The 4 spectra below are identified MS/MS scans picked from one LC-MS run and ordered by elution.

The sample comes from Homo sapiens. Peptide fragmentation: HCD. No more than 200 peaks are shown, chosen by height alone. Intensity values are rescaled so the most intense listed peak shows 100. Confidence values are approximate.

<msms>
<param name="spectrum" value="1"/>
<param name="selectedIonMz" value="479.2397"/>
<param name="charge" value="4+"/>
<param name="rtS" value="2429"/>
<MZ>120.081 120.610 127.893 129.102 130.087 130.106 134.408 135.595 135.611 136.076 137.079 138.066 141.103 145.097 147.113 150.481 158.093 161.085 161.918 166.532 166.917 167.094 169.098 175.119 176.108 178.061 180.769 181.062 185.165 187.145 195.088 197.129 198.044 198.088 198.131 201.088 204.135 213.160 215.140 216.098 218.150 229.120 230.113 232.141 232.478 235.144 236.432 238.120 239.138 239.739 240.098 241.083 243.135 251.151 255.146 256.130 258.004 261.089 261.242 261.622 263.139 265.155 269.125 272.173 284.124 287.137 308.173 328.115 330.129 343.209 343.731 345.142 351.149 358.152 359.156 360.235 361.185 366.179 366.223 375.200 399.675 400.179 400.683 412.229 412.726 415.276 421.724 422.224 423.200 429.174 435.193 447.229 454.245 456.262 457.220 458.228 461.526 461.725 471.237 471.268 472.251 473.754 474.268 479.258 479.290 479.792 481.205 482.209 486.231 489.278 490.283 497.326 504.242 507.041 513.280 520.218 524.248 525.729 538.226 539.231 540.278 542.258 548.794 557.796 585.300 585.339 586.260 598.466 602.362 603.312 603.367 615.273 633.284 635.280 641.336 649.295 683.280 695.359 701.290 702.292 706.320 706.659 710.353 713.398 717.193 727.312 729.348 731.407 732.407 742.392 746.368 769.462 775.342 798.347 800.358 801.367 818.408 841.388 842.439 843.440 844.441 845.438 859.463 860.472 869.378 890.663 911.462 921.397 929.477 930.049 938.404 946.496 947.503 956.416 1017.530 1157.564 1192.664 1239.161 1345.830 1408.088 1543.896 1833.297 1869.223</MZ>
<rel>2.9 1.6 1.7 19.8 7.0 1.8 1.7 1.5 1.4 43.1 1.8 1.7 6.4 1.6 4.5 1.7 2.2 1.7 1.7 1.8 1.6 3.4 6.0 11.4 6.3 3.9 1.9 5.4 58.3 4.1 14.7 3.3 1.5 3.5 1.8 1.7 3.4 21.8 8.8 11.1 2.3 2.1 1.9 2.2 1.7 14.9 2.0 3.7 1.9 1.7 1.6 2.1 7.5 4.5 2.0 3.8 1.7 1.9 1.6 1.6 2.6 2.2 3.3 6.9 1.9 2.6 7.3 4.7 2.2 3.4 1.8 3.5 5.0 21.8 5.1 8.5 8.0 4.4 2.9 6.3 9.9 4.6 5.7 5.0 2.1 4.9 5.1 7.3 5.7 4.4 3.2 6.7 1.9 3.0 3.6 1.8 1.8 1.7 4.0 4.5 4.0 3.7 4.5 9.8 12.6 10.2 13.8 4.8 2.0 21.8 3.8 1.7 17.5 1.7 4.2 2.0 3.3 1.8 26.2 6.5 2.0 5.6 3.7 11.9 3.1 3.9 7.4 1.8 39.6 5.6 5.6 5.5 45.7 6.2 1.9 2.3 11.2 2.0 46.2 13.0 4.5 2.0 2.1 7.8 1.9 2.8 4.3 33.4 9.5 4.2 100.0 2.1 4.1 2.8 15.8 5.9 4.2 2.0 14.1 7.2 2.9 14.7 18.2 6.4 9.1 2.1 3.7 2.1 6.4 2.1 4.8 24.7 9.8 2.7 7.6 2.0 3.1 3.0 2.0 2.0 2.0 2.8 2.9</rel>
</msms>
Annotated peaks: 147.11 y1, 204.14 y2, 360.24 y3, 489.28 y4, 602.36 y5, 731.41 y6, 859.46 y7, 946.50 y8, 473.75 y8++, 1017.53 y9, 557.80 y10++, 263.14 b2, 457.22 b4, 800.36 b7, 400.68 b7++, 129.10 y1-H2O, 130.09 y1-NH3, 343.21 y3-NH3, 471.27 y4-H2O, 472.25 y4-NH3, 585.34 y5-NH3, 713.40 y6-H2O, 842.44 y7-NH3, 421.72 y7-NH3++, 929.48 y8-NH3, 548.79 y10-H2O++, 235.14 a2, 238.12 int(PAS-H2O), 256.13 int(PAS), 269.13 int(ASQ-H2O), 284.12 int(DPA), 287.14 int(ASQ), 308.17 int(GHL), 328.12 int(DDP), 345.14 int(SQE), 358.15 int(YGH), 366.18 int(HLD), 423.20 int(GHLD), 458.23 int(SQEI), 471.24 int(YGHL), 481.21 int(HLDD), 136.08 imm Y, 130.11 y1-H2O M+1, 137.08 imm Y M+1, 359.16 int(YGH) M+1, 482.21 int(HLDD) M+1, 490.28 y4 M+1, 603.37 y5 M+1, 732.41 y6 M+1, 801.37 b7 M+1, 843.44 y7-NH3 M+1, 844.44 y7-NH3 M+2, 860.47 y7 M+1, 947.50 y8 M+1
Sequence: VYGHLDDPASQEIERGK
ID confidence: 99%
Next best: nothing close
Share of listed intensity explained: 38% | Backbone bonds with an ion: 12 of 16 | Precursor neutral mass: 1912.930 Da | Order taken from the database: V1-Y2, G3-H4, L5-D7

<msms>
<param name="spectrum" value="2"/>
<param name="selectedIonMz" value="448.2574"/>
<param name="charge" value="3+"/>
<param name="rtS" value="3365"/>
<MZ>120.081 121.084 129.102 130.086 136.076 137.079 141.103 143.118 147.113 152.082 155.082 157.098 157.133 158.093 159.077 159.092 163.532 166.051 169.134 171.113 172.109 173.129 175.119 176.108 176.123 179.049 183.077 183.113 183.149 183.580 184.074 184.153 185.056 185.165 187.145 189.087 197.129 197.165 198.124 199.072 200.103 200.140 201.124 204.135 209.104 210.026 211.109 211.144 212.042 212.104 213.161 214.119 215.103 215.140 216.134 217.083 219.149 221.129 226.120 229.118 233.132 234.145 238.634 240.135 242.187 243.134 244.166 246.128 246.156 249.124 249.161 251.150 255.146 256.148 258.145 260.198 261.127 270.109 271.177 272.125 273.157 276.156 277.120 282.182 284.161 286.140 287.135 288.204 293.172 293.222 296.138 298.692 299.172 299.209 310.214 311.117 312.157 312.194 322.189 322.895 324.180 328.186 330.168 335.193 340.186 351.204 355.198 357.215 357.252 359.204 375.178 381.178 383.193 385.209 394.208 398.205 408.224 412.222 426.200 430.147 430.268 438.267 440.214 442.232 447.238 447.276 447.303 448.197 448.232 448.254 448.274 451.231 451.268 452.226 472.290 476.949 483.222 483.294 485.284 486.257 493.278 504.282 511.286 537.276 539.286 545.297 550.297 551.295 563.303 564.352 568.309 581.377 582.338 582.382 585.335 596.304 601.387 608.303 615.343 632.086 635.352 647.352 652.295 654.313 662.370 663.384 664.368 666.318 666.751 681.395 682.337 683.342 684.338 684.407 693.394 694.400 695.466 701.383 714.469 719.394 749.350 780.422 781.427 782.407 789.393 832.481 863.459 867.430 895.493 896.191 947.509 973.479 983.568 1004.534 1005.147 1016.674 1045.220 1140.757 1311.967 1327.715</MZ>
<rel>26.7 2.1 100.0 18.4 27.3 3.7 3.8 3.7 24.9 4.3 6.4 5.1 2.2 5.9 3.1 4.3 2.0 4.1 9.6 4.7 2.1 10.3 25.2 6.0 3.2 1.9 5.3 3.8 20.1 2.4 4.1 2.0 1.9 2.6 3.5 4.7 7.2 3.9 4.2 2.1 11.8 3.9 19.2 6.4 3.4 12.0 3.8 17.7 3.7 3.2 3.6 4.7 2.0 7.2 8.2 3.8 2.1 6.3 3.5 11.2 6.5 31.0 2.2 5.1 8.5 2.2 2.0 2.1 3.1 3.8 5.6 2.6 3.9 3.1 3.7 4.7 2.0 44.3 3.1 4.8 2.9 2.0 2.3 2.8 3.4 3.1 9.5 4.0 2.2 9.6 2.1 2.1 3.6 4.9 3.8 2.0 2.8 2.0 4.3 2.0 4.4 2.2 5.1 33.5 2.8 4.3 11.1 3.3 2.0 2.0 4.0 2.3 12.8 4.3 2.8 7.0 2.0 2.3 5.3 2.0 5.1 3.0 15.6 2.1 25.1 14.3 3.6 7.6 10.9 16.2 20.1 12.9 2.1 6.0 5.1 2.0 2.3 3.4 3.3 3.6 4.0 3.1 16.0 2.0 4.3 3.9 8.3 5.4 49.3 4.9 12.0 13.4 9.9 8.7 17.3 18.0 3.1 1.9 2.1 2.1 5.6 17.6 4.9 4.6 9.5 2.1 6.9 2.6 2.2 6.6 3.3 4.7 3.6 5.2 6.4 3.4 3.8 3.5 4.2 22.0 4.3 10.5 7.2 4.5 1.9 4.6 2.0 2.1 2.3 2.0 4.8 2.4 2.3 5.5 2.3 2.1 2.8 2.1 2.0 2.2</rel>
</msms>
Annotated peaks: 147.11 y1, 234.15 y2, 335.19 y3, 563.30 y5, 662.37 y6, 719.39 y7, 832.48 y8, 947.51 y9, 1004.53 y10, 615.34 y12++, 242.19 b2, 511.29 b5, 681.40 b7, 895.49 b9, 129.10 y1-H2O, 130.09 y1-NH3, 216.13 y2-H2O, 159.09 y3-H2O++, 430.27 y4-H2O, 545.30 y5-H2O, 701.38 y7-H2O, 493.28 b5-H2O, 663.38 b7-H2O, 664.37 b7-NH3, 483.29 a5, 270.11 int(PGD), 272.13 int(GVD), 286.14 int(GDL), 312.16 int(DLT-H2O), 328.19 int(VDL), 330.17 int(DLT), 383.19 int(PGDL), 385.21 int(DLGV), 398.21 int(KPGD), 440.21 int(PGDLG), 539.29 int(PGDLGV)
Sequence: IKPGDLGVDLTSK
ID confidence: 99%
Next best: nothing close
Share of listed intensity explained: 35% | Backbone bonds with an ion: 12 of 12 | Precursor neutral mass: 1341.750 Da | Order taken from the database: none

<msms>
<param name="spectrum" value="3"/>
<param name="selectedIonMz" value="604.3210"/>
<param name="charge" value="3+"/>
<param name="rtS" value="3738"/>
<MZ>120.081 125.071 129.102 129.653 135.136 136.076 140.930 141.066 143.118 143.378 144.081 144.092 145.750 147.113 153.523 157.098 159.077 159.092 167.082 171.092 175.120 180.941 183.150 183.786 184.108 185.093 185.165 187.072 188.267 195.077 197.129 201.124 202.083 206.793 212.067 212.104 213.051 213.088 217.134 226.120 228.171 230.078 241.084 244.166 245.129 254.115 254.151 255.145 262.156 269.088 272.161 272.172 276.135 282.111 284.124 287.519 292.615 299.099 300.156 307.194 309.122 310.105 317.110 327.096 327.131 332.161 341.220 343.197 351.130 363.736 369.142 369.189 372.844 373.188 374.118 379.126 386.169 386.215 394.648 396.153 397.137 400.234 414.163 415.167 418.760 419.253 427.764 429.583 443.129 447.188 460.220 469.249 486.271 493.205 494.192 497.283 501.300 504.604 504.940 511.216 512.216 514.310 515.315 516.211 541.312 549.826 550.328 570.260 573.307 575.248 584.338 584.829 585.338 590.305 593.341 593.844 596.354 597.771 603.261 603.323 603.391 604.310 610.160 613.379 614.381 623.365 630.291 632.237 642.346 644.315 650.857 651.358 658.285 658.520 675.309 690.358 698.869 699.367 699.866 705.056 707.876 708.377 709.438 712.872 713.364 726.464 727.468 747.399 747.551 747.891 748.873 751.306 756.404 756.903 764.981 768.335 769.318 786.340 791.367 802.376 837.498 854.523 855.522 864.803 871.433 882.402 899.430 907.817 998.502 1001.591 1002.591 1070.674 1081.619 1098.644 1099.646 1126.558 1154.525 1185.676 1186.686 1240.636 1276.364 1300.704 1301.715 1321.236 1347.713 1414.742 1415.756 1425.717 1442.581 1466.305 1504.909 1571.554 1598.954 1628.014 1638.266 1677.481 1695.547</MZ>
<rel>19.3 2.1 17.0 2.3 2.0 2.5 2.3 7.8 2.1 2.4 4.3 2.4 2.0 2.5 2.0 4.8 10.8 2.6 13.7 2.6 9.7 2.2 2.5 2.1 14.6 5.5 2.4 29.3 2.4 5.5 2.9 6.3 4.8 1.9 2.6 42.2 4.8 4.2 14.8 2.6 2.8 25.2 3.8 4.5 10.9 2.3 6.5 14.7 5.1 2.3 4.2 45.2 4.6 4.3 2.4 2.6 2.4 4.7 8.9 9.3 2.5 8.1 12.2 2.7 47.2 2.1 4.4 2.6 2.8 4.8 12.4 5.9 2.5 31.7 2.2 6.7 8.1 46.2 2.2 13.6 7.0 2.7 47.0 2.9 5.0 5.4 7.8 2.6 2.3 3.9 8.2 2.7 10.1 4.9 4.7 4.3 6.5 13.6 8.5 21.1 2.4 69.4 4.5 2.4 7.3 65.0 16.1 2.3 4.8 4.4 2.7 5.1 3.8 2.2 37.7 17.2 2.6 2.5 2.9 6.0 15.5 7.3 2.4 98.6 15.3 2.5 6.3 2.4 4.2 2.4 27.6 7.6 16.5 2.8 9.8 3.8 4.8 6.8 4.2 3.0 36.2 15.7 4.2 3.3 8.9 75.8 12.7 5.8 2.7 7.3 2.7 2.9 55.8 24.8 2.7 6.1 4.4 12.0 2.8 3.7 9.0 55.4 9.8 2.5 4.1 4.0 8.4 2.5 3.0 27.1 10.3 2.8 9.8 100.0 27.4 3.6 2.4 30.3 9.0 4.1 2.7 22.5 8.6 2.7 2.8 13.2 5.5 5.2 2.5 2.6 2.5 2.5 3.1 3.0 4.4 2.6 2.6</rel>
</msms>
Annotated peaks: 175.12 y1, 272.17 y2, 386.22 y3, 514.31 y4, 613.38 y5, 307.19 y5++, 726.46 y6, 363.74 y6++, 854.52 y7, 427.76 y7++, 1001.59 y8, 501.30 y8++, 1098.64 y9, 549.83 y9++, 1185.68 y10, 593.34 y10++, 1300.70 y11, 650.86 y11++, 1414.74 y12, 707.88 y12++, 756.40 y13++, 504.60 y13+++, 187.07 b2, 300.16 b3, 255.15 y2-NH3, 369.19 y3-NH3, 497.28 y4-NH3, 596.35 y5-NH3, 709.44 y6-NH3, 837.50 y7-NH3, 419.25 y7-NH3++, 1081.62 y9-NH3, 541.31 y9-NH3++, 584.34 y10-H2O++, 584.83 y10-NH3++, 642.35 y11-NH3++, 698.87 y12-H2O++, 699.37 y12-NH3++, 747.40 y13-H2O++, 747.89 y13-NH3++, 159.08 a2, 272.16 a3, 157.10 int(SP-CO), 167.08 int(SP-H2O), 184.11 int(PN-CO), 185.09 int(SP), 202.08 int(ND-CO), 212.10 int(PN), 217.13 int(PF-CO), 228.17 int(VK), 230.08 int(ND), 245.13 int(PF), 276.14 int(FQ), 299.10 int(NDS-H2O), 317.11 int(NDS), 327.13 int(PND), 332.16 int(SPF), 341.22 int(QIV), 373.19 int(PFQ), 414.16 int(PNDS), 447.19 int(DSPF), 460.22 int(SPFQ), 486.27 int(PFQI), 511.22 int(PNDSP), 585.34 int(PFQIV), 658.29 int(PNDSPF), 120.08 imm F, 415.17 int(PNDS) M+1, 504.94 y13+++ M+1, 512.22 int(PNDSP) M+1, 515.32 y4 M+1, 550.33 y9++ M+1, 593.84 y10++ M+1, 614.38 y5 M+1, 651.36 y11++ M+1, 699.87 y12-NH3++ M+1, 708.38 y12++ M+1, 727.47 y6 M+1, 756.90 y13++ M+1, 855.52 y7 M+1, 1002.59 y8 M+1, 1099.65 y9 M+1, 1186.69 y10 M+1, 1301.72 y11 M+1, 1415.76 y12 M+1
Sequence: ADIPNDSPFQIVKNPR
ID confidence: 99%
Next best: nothing close
Share of listed intensity explained: 78% | Backbone bonds with an ion: 14 of 15 | Precursor neutral mass: 1809.941 Da | Order taken from the database: A1-D2

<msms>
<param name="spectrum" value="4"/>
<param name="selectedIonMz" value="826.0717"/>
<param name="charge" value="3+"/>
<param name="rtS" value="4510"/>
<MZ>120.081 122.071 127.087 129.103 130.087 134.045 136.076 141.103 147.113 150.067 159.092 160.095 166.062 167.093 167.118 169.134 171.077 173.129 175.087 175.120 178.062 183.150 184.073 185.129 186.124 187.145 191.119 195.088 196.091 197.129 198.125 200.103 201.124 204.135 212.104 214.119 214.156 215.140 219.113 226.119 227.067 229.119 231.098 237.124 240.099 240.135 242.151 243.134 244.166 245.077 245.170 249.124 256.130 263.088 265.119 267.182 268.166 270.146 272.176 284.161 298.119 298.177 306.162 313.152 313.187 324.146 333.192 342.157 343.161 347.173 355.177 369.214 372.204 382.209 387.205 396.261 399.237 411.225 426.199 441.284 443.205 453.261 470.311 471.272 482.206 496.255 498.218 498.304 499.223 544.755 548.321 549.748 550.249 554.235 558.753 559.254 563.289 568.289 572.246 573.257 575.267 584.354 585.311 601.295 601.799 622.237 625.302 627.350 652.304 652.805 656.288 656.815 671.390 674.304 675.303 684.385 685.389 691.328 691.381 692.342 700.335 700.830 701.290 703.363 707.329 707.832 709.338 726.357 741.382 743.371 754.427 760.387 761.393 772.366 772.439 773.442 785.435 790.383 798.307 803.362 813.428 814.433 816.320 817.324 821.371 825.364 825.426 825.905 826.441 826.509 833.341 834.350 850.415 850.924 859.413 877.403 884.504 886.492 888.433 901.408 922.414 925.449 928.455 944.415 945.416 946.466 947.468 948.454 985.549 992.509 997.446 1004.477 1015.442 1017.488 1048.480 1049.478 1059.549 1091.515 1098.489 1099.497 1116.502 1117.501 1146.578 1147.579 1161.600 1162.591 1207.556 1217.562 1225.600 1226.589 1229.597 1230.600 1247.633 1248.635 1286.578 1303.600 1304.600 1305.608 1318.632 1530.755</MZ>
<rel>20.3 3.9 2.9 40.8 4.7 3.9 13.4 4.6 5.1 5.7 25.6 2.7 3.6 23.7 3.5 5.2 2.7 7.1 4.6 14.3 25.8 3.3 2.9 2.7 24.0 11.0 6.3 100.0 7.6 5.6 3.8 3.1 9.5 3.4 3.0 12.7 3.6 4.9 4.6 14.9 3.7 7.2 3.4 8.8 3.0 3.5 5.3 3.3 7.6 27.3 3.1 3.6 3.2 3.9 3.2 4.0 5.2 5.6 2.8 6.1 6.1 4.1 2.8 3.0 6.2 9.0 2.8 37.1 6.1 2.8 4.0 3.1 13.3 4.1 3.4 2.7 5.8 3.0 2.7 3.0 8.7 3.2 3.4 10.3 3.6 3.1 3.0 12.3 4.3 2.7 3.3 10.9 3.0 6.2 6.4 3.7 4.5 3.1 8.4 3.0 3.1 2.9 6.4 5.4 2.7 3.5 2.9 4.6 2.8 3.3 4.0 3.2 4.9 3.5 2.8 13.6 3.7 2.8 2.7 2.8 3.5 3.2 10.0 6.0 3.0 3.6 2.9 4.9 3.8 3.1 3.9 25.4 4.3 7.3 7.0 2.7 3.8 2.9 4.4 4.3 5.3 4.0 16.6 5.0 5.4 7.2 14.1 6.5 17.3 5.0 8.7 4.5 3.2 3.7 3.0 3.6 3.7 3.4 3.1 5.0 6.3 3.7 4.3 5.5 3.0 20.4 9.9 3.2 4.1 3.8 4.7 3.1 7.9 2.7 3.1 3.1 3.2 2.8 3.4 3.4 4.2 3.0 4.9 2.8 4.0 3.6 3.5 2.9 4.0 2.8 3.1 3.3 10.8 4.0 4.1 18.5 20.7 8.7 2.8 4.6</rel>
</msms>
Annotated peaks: 134.05 y1, 263.09 y2, 575.27 y5, 703.36 y6, 760.39 y7, 946.47 y8, 1059.55 y9, 1146.58 y10, 1247.63 y11, 195.09 b2, 342.16 b3, 443.21 b4, 572.25 b5, 701.29 b6, 816.32 b7, 944.42 b8, 1015.44 b9, 1116.50 b10, 558.75 b10++, 709.34 b13++, 1530.76 b14, 245.08 y2-H2O, 928.46 y8-H2O, 1230.60 y11-NH3, 324.15 b3-H2O, 554.24 b5-H2O, 798.31 b7-H2O, 997.45 b9-H2O, 499.22 b9-H2O++, 1098.49 b10-H2O, 549.75 b10-H2O++, 656.82 b12-H2O++, 700.34 b13-H2O++, 167.09 a2, 173.13 int(SL-CO), 186.12 int(GK), 187.15 int(TI-CO), 197.13 int(TI-H2O), 201.12 int(SL), 214.12 int(VN), 215.14 int(TI), 229.12 int(VE), 231.10 int(TE), 249.12 int(FT), 313.19 int(VNV), 343.16 int(NVE), 372.20 int(WGK), 387.21 int(SLW), 399.24 int(GKVN), 441.28 int(KVNV), 471.27 int(WGKV), 120.08 imm F, 159.09 imm W, 160.10 imm W M+1, 196.09 b2 M+1, 550.25 b10-H2O++ M+1, 559.25 b10++ M+1, 761.39 y7 M+1, 817.32 b7 M+1, 945.42 b8 M+1, 947.47 y8 M+1, 1099.50 b10-H2O M+1, 1117.50 b10 M+1, 1147.58 y10 M+1, 1248.64 y11 M+1
Sequence: GHFTEEDKATITSLWGKVNVED
ID confidence: 99%
Next best: nothing close
Share of listed intensity explained: 48% | Backbone bonds with an ion: 18 of 21 | Precursor neutral mass: 2475.193 Da | Order taken from the database: G1-H2, V18-V20